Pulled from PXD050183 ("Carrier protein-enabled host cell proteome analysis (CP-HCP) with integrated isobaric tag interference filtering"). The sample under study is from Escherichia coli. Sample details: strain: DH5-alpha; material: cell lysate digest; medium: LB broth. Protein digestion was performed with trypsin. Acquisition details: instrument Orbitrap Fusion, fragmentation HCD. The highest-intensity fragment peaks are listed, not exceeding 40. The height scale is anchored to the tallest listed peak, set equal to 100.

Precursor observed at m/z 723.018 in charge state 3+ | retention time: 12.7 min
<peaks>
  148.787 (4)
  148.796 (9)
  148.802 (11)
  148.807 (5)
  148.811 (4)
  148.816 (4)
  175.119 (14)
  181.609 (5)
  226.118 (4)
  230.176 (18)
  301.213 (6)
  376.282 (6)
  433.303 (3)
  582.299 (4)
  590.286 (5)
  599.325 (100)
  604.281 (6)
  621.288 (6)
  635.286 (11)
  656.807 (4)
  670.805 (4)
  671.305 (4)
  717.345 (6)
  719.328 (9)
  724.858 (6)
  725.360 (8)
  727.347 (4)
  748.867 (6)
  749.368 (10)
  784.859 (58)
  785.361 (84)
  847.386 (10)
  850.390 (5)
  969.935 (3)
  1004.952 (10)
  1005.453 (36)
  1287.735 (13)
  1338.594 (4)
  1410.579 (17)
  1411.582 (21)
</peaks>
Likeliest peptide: [TMT6plex]-AC[Carbamidomethyl]EEAGISAEAIDPQQAR with a sodium ion in place of a proton (+21.982 Da) (unlocalised) - 40%
Measured neutral mass: 2166.032 Da
Explained peaks:
<peaks>
  148.787 (4) "?"
  148.796 (9) "?"
  148.802 (11) "?"
  148.807 (5) "?"
  148.811 (4) "?"
  148.816 (4) "?"
  175.119 (14) "y1"
  181.609 (5) "?"
  226.118 (4) "?"
  230.176 (18) "?"
  301.213 (6) "b1"
  376.282 (6) "?"
  433.303 (3) "?"
  582.299 (4) "y5-NH3"
  590.286 (5) "b3"
  599.325 (100) "y5"
  604.281 (6) "y11^2+"
  621.288 (6) "?"
  635.286 (11) "?"
  656.807 (4) "?"
  670.805 (4) "?"
  671.305 (4) "?"
  717.345 (6) "precursor-NH3^3+"
  719.328 (9) "b4"
  724.858 (6) "y14^2+"
  725.360 (8) "y14^2+ 13C"
  727.347 (4) "?"
  748.867 (6) "?"
  749.368 (10) "?"
  784.859 (58) "?"
  785.361 (84) "?"
  847.386 (10) "b6"
  850.390 (5) "?"
  969.935 (3) "?"
  1004.952 (10) "?"
  1005.453 (36) "?"
  1287.735 (13) "?"
  1338.594 (4) "?"
  1410.579 (17) "?"
  1411.582 (21) "?"
</peaks>